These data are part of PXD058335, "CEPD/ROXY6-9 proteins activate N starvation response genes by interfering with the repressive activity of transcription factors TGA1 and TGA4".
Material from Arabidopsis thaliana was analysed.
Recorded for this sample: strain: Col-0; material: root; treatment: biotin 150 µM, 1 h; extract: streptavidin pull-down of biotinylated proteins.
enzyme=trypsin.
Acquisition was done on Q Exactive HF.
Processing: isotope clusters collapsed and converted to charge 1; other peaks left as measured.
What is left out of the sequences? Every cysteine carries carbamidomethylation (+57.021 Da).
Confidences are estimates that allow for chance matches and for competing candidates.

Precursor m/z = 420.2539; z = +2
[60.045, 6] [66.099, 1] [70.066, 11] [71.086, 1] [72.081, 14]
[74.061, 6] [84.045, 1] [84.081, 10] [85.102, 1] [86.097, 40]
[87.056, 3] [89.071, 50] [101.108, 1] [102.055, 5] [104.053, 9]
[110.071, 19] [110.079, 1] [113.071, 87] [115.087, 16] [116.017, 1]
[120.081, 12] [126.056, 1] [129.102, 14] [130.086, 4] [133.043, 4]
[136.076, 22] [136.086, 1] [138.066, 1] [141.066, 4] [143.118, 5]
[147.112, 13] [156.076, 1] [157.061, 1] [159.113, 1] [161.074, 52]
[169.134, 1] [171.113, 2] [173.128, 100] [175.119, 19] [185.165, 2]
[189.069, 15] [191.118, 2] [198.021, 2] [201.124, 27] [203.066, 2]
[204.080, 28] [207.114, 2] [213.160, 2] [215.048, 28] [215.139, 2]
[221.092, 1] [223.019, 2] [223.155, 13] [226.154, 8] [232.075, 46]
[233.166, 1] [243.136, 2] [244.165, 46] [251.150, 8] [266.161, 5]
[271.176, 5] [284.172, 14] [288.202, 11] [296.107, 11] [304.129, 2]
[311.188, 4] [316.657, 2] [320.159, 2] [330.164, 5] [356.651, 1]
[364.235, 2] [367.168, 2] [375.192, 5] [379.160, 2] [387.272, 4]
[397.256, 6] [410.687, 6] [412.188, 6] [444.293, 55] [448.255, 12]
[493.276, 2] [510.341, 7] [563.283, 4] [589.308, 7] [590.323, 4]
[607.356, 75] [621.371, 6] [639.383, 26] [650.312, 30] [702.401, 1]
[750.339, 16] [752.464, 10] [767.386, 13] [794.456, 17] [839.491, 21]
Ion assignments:
147.112 y1
284.172 y2
397.256 y3
510.341 y4
639.383 y5
752.464 y6
201.124 b2
330.164 b3
129.102 y1-H2O
130.086 y1-NH3
266.161 y2-H2O
621.371 y5-H2O
311.188 y5-H2O++
60.045 a1
173.128 a2
364.235 int(LLH)
493.276 int(ELLH)
84.045 Imm-E-H2O
84.081 Imm-K-NH3
86.097 Imm-L/I
101.108 Imm-K
102.055 Imm-E
110.071 Imm-H
Sequence: SLELLHK (prob. 99%)
Precursor mass error: +2.4 ppm; Bond coverage: 6 of 6; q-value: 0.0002; Measured neutral mass: 838.493 Da